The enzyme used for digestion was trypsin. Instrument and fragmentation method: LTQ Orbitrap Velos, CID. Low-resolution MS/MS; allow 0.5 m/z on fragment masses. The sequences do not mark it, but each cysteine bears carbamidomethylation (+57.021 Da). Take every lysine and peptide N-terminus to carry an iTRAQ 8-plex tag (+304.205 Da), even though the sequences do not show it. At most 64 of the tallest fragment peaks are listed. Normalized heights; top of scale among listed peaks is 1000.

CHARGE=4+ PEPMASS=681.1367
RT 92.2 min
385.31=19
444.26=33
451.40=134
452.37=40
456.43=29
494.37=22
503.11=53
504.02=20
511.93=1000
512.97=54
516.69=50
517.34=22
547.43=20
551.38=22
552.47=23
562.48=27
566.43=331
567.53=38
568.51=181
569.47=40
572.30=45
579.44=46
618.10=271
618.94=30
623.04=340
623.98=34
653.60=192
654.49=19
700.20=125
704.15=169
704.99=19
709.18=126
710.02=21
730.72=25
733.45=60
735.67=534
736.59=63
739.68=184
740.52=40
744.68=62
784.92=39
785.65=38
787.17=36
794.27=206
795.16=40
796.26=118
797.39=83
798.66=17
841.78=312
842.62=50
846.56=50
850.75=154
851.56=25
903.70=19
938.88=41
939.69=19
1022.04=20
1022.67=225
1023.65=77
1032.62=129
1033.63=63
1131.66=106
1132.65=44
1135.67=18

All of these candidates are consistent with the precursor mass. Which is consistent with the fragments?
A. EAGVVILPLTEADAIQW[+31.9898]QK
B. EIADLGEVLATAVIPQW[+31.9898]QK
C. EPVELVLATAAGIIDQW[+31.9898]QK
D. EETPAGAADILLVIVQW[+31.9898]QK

Option B, EIADLGEVLATAVIPQW[+31.9898]QK. Count of matched b and y ions: 4 for A, 19 for B, 4 for C and 6 for D.

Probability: 90%
Assigned peaks: 511.93: y5++; 735.67: b12-H2O++; 623.04: b9++; 566.43: b8++; 841.78: b14-H2O++; 618.10: y7++; 1022.67: y5; 794.27: b13++; 653.60: y8++; 739.68: y10++; 568.51: y6++; 704.15: y9++; 850.75: b14++; 451.40: y1; 1032.62: b7; 709.18: b11++; 700.20: b11-H2O++; 796.26: y11++; 1131.66: b8; 1023.65: y5 iso1; 1033.63: b7 iso1; 733.45: b4; 846.56: b5; 579.44: y2; 1132.65: b8 iso1; 452.37: y1 iso1; 547.43: b2; 1135.67: y6